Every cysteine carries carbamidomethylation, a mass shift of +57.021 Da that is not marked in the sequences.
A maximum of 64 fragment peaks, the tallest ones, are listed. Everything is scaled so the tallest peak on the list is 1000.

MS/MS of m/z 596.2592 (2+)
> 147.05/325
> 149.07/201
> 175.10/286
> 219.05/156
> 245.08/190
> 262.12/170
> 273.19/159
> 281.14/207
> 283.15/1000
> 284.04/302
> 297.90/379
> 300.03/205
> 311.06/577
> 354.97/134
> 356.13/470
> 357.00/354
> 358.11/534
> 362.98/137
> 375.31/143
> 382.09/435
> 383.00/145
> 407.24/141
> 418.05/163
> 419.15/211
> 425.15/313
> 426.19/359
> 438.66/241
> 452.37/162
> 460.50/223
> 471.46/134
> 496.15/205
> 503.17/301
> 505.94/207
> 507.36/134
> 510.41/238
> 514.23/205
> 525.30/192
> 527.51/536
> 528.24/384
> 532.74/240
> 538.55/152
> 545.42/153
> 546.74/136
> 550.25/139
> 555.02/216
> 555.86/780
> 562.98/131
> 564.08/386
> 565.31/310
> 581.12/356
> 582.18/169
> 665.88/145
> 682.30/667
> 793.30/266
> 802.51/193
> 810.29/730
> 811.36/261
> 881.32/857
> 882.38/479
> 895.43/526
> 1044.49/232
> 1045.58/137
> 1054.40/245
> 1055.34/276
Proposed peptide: M(ox)YAQTYQDR (high)
Formula: C50H74N14O18S
Error: +1.0 ppm
Intensity explained: 36%
Bonds covered: 7 of 8
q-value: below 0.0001
Protein: Na+/H+ antiporter NhaC (nhaC, E8RK79)
Protein positions: 400-408
Taxon: Filifactor alocis
Observed mass: 1190.504 Da
Stretches of unproven order: Q7-D8
Ion assignments: y1 at 175.10 | a2 at 283.15 | b2 at 311.06 | b3 at 382.09 | b3 13C at 383.00 | y3 at 418.05 | y4 at 581.12 | y4 13C at 582.18 | y5 at 682.30 | y6-NH3 at 793.30 | y6 at 810.29 | y6 13C at 811.36 | y7 at 881.32 | y7 13C at 882.38 | y8 at 1044.49 | y8 13C at 1045.58

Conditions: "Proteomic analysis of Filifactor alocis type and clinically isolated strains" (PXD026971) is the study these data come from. Sample species: Filifactor alocis. Sample details: material: cells; medium: fastidious anaerobe agar; time: 3 days; extract: tryptic digest (PreOmics iST). Protein digestion was performed with trypsin. The mass spectrometer used was Orbitrap Fusion, with HCD as the fragmentation method. Fragments were measured at unit resolution, so match them within 0.5 m/z.